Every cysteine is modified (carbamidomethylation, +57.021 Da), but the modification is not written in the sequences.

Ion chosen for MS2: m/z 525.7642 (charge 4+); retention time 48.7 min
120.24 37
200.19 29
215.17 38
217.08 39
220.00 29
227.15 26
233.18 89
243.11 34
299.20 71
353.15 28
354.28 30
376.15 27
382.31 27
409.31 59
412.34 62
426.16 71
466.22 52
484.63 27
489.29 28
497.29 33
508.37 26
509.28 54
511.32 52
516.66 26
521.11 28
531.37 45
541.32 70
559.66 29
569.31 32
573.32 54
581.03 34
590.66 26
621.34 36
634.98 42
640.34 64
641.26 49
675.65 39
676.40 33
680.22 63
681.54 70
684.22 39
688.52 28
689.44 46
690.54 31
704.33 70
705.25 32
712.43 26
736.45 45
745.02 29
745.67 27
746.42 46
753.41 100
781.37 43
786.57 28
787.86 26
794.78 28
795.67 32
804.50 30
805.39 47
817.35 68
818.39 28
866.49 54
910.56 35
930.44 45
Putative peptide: FIVHNTSELELLMM(+15.99)HNR
Probability correct: 95%
Other contenders: FIVHNTSELELLM(+15.99)MHNR (5%)
Localization is not certain.
Modifications: oxidation on M14; Calculated monoisotopic mass: 2099.0292 Da; Precursor error: -0.7 ppm; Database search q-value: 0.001; From protein: Large ribosomal subunit protein eL32y (RPL32B, Q9FHG2); Residues: 75-91; Organism: Arabidopsis thaliana; Measured neutral mass: 2099.028 Da; Order not fixed by the main ion series: F1-H4, S7-E10, H15-R17
Interpreted peaks, taking the likeliest candidate:
120.24 37 ?
200.19 29 ?
215.17 38 ?
217.08 39 ?
220.00 29 ?
227.15 26 ?
233.18 89 a2
243.11 34 ?
299.20 71 ?
353.15 28 ?
354.28 30 ?
376.15 27 ?
382.31 27 ?
409.31 59 ?
412.34 62 ?
426.16 71 y3
466.22 52 ?
484.63 27 ?
489.29 28 ?
497.29 33 b4
508.37 26 ?
509.28 54 ?
511.32 52 ?
516.66 26 ?
521.11 28 ?
531.37 45 ?
541.32 70 ?
559.66 29 ?
569.31 32 ?
573.32 54 y4
581.03 34 ?
590.66 26 ?
621.34 36 ?
634.98 42 ?
640.34 64 ?
641.26 49 ?
675.65 39 ?
676.40 33 ?
680.22 63 ?
681.54 70 ?
684.22 39 ?
688.52 28 ?
689.44 46 ?
690.54 31 ?
704.33 70 y5
705.25 32 y5 isotope
712.43 26 b6
736.45 45 ?
745.02 29 ?
745.67 27 y12++
746.42 46 ?
753.41 100 ?
781.37 43 ?
786.57 28 ?
787.86 26 ?
794.78 28 ?
795.67 32 ?
804.50 30 ?
805.39 47 ?
817.35 68 y6
818.39 28 y6 isotope
866.49 54 ?
910.56 35 ?
930.44 45 y7

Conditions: Source species: Arabidopsis thaliana. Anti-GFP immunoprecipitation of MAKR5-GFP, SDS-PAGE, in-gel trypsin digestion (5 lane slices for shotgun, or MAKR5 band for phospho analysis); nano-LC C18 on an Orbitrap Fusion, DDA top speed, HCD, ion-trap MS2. The sample: treatment: CLE45 peptide; material: roots; dose: 20 nM; time: 3 h treatment; extract: anti-GFP immunoprecipitate, gel lane 15-250 kDa. Digestion of the proteins employed trypsin. For these measurements the instrument was Orbitrap Fusion. Low-resolution MS/MS; allow 0.5 m/z on fragment masses.